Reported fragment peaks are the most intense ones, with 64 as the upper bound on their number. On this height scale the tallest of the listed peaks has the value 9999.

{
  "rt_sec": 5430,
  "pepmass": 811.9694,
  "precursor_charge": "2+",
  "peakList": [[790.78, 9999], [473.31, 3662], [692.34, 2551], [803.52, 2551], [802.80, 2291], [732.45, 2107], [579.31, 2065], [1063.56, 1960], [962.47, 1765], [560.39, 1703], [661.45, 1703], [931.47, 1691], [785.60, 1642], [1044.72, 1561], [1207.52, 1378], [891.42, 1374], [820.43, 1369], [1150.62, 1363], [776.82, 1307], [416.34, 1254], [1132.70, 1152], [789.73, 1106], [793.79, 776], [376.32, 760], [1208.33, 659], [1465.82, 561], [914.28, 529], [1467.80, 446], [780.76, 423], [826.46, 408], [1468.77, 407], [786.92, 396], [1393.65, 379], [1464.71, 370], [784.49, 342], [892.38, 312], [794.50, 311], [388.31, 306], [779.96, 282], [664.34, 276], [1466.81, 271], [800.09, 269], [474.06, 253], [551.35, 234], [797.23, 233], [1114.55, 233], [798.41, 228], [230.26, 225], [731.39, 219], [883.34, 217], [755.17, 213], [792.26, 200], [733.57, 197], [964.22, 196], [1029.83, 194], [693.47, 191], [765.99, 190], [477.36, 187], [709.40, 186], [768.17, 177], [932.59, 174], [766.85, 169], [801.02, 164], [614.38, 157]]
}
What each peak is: 376.32 [y1 +K[TMT6plex]], 473.31 [y2 +P], 560.39 [y3 +S], 661.45 [y4 +T], 732.45 [y5 +A], 803.52 [y6 +A], 931.47 [y7 +Q], 1044.72 [y8 +I], 1207.52 [y9 +Y], 416.34 [b1 +[TMT6plex]-W], 579.31 [b2 +Y], 692.34 [b3 +I], 820.43 [b4 +Q], 891.42 [b5 +A], 962.47 [b6 +A], 1063.56 [b7 +T], 1150.62 [b8 +S], 1132.70 [b8-H2O], 388.31 [a1], 551.35 [a2], 664.34 [a3], 802.80 [prec-H2O^2], 693.47 [b3 13C], 733.57 [y5 13C], 892.38 [b5 13C], 932.59 [y7 13C], 1208.33 [y9 13C]
Hits:
#1 [TMT6plex]-WYIQAATSPK[TMT6plex], 99%
Molecular formula: C71[13C]8H121N15[15N]2O19
Monoisotopic mass: 1621.9234 Da
Mass error: +0.5 ppm
Bond coverage: 9 of 9
Residues whose order the peaks leave open: none

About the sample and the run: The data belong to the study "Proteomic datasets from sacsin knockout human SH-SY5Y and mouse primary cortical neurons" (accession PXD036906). Organism of origin: Mus musculus. Lysates acetone precipitated, reduced, alkylated, trypsin digested, TMT labelled and mixed, high pH reversed-phase fractionated into 24 concatenated fractions; nanoLC C18 on Orbitrap Fusion Lumos in SPS-MS3 mode. The peptides result from digestion with trypsin. Precursor fragmentation: CID. Low-resolution MS/MS; allow 0.5 m/z on fragment masses.